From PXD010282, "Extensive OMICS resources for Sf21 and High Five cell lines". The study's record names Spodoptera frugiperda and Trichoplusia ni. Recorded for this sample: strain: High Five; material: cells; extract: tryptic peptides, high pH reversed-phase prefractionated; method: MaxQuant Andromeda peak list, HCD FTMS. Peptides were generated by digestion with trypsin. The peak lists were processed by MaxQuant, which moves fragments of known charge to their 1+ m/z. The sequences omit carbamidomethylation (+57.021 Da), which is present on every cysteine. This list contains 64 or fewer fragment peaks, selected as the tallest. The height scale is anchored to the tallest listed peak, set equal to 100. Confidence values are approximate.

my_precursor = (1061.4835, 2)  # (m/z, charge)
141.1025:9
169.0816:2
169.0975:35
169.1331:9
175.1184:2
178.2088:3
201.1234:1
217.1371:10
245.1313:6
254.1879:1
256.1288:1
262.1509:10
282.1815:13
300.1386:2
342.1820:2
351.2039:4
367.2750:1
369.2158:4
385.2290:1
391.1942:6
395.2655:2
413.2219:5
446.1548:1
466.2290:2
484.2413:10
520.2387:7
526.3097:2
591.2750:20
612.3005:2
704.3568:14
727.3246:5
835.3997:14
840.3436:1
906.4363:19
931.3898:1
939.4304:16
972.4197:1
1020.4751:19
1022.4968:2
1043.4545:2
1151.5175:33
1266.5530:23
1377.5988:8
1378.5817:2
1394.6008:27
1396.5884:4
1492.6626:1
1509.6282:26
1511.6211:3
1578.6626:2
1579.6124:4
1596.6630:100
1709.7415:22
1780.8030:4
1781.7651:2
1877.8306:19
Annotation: 141.1025 = int. PA-CO, 169.0975 = int. PA, 175.1184 = y1+, 201.1234 = int. IS, 217.1371 = a2+, 245.1313 = b2+, 262.1509 = y2+, 282.1815 = int. PAI, 300.1386 = int. MPA, 342.1820 = b3+, 369.2158 = int. PAIS, 385.2290 = a4+, 391.1942 = y3+, 413.2219 = b4+, 446.1548 = int. SDQD, 484.2413 = int. PAISD, 520.2387 = y4+, 526.3097 = b5+, 591.2750 = y5+, 612.3005 = int. PAISDQ, 704.3568 = y6+, 835.3997 = y7+, 906.4363 = y8+, 939.4304 = y17++, 1020.4751 = y9+, 1151.5175 = y10+, 1266.5530 = y11+, 1377.5988 = y12-NH3+, 1394.6008 = y12+, 1509.6282 = y13+, 1578.6626 = y14-H2O+, 1579.6124 = y14-NH3+, 1596.6630 = y14+, 1709.7415 = y15+, 1780.8030 = y16+, 1877.8306 = y17+
First choice: LMPAISDQDMNAMLAEESR
How sure: firm
Alternatives: none
Modifications: none
Chemical formula: C86H144N24O32S3
Theoretical neutral mass: 2120.9541 Da
Precursor mass error: -0.8 ppm
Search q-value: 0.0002
Neutral mass: 2120.952 Da
Residues whose order the peaks leave open: L1-M2